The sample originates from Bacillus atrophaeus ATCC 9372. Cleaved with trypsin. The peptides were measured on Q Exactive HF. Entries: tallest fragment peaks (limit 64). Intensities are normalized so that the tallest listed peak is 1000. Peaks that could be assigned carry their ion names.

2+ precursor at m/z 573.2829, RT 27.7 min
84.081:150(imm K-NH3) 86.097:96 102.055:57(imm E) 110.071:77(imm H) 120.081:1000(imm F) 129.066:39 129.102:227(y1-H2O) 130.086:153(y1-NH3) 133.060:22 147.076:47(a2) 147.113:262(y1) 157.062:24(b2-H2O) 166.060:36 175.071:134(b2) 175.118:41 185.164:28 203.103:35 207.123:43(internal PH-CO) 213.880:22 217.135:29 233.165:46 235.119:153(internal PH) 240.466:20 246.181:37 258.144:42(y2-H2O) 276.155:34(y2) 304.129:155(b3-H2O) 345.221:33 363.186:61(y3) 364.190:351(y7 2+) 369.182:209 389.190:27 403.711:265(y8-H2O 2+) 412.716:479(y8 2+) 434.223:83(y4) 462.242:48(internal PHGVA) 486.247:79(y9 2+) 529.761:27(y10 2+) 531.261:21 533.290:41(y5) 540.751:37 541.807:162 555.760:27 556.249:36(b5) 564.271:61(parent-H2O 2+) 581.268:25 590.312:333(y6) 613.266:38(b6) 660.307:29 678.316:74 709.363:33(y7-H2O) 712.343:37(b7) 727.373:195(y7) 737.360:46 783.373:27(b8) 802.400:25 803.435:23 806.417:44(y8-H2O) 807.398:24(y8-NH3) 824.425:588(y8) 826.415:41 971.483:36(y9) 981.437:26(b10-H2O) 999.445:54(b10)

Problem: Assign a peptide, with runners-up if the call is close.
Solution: {"SSFPHGVASEK": "99%"}